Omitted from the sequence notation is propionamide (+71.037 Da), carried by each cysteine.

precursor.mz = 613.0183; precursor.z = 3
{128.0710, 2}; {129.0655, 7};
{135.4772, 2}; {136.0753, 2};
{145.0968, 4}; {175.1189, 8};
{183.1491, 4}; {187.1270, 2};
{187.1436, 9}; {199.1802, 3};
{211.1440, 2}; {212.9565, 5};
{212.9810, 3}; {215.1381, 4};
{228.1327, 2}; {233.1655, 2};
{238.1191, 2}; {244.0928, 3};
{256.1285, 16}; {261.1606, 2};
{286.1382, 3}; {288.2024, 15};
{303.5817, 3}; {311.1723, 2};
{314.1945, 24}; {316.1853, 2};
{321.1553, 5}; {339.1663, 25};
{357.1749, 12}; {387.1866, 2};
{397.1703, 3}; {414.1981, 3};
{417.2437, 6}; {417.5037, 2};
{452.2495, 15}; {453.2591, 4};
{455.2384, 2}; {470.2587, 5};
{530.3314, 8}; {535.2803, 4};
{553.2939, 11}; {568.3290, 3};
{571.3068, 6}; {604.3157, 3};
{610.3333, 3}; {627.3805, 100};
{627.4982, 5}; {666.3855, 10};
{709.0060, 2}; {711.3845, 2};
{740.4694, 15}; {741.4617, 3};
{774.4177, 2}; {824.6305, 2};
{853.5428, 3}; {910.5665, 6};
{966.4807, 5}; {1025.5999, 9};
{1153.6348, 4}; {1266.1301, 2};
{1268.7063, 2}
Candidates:
- (fo)-VQTLTLQDGLIPLEIR - 0.90
Modified residues: formylation on the N-terminus | Formula: C82H141N21O26 | Calculated monoisotopic mass: 1836.0357 Da | Error: -1.4 ppm | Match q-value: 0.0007 | Species: Bos taurus | Observed mass: 1836.033 Da | Order not fixed by the main ion series: L6-Q7
Annotation: 128.07 [b1]; 175.12 [y1]; 183.15 [int. IP-CO]; 187.14 [int. TL-CO]; 211.14 [int. IP]; 215.14 [int. TL]; 228.13 [a2]; 238.12 [b2-H2O]; 244.09 [int. QD]; 256.13 [b2]; 286.14 [int. DGL]; 288.20 [y2]; 314.19 [y5(2+)]; 316.19 [int. TLT]; 339.17 [b3-H2O]; 357.17 [b3]; 414.20 [int. LQDG]; 417.24 [y3]; 452.25 [b4-H2O]; 470.26 [b4]; 530.33 [y4]; 553.29 [b5-H2O]; 568.33 [y10-H2O(2+)]; 571.31 [b5]; 627.38 [y5]; 666.39 [b6-H2O]; 740.47 [y6]; 853.54 [y7]; 910.57 [y8]; 966.48 [b9-H2O]; 1025.60 [y9]

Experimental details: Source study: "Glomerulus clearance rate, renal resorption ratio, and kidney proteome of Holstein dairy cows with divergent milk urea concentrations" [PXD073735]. The biological material was derived from Bos taurus. Experimental condition: strain: German Holstein; material: kidney cortex and medulla; medium: total mixed ration, 15% crude protein. enzyme=trypsin. Spectra were acquired on Q Exactive HF.